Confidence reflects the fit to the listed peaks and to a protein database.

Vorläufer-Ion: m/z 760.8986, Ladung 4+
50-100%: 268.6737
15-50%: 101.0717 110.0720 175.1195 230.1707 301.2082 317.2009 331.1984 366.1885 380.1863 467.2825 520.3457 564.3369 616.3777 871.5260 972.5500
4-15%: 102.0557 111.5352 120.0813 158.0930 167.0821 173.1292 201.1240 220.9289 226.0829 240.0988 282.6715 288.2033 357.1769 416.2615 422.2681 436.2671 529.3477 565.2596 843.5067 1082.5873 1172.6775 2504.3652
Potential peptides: {"[TMT6plex]-APS[Phospho]PPPLLTEQQANDTVENLSIQLR": "confident"}
Modifications: a TMT 6/10/11-plex tag on the N-terminus and phosphorylation on S3
Molecular formula: C126[13C]4H216N34[15N]O46P
Calculated mass: 3039.5481 Da
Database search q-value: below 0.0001
Species: Mus musculus
Ion assignments: 101.0717 = Q immonium, 102.0557 = E immonium, 158.0930 = y1-NH3+, 175.1195 = y1+, 230.1707 = cleaved tag, 288.2033 = y2+, 301.2082 = b1+, 357.1769 = int(ENL), 416.2615 = y3+, 467.2825 = b3-H3PO4+, 529.3477 = y4+, 564.3369 = b4-H3PO4+, 565.2596 = b3+, 616.3777 = y5+, 843.5067 = y7+, 871.5260 = b7-H3PO4+, 972.5500 = y8+, 1082.5873 = b8+

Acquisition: The specimen is from Mus musculus. Conditions of this sample: method: TMT labelled, phosphopeptide enrichment, LC-MS/MS. Digest: trypsin. MS/MS fragmentation: HCD.